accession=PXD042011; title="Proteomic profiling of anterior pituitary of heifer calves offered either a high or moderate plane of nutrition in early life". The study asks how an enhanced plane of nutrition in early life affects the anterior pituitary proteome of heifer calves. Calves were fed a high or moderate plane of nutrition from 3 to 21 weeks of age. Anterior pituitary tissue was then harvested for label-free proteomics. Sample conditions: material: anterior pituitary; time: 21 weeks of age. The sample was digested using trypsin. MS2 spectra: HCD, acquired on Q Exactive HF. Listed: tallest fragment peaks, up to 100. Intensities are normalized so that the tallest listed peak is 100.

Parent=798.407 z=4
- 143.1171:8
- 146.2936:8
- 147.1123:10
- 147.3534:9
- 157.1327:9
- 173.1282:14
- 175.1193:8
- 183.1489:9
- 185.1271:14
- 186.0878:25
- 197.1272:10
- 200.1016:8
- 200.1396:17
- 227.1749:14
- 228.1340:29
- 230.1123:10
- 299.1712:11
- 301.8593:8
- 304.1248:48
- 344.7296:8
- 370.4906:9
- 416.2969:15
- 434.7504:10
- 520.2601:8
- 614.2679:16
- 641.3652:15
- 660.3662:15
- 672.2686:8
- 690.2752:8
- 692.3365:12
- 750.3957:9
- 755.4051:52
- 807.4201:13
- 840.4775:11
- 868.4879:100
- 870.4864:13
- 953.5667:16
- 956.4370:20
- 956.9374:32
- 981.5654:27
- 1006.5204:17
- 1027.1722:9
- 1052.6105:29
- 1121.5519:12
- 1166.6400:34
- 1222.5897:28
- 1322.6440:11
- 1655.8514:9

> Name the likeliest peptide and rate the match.
#1 LRELENLIANLGTGDEMVTDQAFEDRLK [high]

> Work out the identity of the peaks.
m/z 147.11: y1
m/z 157.13: internal-IA-CO
m/z 185.13: internal-IA
m/z 186.09: internal-AN
m/z 200.10: internal-QA
m/z 200.14: y3-NH3²⁺
m/z 227.17: internal-LI
m/z 228.13: internal-NL
m/z 299.17: internal-IAN
m/z 416.30: y3
m/z 434.75: b7²⁺
m/z 641.37: b5
m/z 660.37: y5
m/z 755.41: b6
m/z 807.42: y6
m/z 868.49: b7
m/z 956.44: y17²⁺
m/z 956.94: y17²⁺+i
m/z 981.57: b8
m/z 1006.52: y8
m/z 1052.61: b9
m/z 1121.55: y9
m/z 1166.64: b10
m/z 1222.59: y10

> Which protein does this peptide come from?
Laminin subunit gamma-1 (LAMC1, F1MD77), residues 1048 to 1075.

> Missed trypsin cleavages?
Cleavage did not occur after R2 and R26; the total is 2.

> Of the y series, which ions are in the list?
y1, y3, y5, y6, y8, y9, y10 and y17.